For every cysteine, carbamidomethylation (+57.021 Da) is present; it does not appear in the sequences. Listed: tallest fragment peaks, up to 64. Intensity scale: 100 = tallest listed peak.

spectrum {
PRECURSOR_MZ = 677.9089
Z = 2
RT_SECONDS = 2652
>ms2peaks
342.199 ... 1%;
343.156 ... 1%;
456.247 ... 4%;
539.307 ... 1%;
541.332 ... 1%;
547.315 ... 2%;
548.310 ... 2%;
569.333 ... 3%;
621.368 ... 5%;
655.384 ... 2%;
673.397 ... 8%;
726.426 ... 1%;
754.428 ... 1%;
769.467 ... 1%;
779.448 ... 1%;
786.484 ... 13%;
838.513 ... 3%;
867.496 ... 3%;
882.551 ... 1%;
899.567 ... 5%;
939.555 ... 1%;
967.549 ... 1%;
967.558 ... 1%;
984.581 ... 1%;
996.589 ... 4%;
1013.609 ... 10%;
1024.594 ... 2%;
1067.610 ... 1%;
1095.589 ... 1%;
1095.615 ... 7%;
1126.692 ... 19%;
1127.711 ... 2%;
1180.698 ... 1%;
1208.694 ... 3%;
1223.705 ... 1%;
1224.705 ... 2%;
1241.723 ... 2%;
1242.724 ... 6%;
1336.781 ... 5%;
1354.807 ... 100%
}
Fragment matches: 673.397 (y_5); 786.484 (y_6 +I); 899.567 (y_7 +L); 1013.609 (y_8 +N); 1126.692 (y_9 +L); 1241.723 (y_10 +D); 621.368 (y_10++); 342.199 (b_3 +LDL); 456.247 (b_4 +N); 569.333 (b_5 +L); 838.513 (b_7 +IR); 967.558 (b_8 +E); 1095.615 (b_9 +Q); 548.310 (b_9++); 1208.694 (b_10 +L); 655.384 (y_5-H2O); 769.467 (y_6-NH3); 882.551 (y_7-NH3); 996.589 (y_8-NH3); 1223.705 (y_10-H2O); 1224.705 (y_10-NH3); 539.307 (b_9-H2O++); 541.332 (a_5); 939.555 (a_8); 1180.698 (a_10); 1354.807 (prec)
Best match: LDLNLIREQLK (0.99)
PTMs: none; Chemical formula: C60H107N17O18; Calculated monoisotopic mass: 1353.7980 Da; Error: +3.9 ppm; Cleavages seen: 10 of 10; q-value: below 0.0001; Measured neutral mass: 1353.803 Da; Residues whose order the peaks leave open: none

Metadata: Sample source (organism): Chryseobacterium nematophagum. Sample conditions: material: culture supernatant (secreted proteins); genotype: wild type; time: overnight culture; extract: TCA precipitation. Digestion: trypsin. The spectra were recorded on timsTOF HT.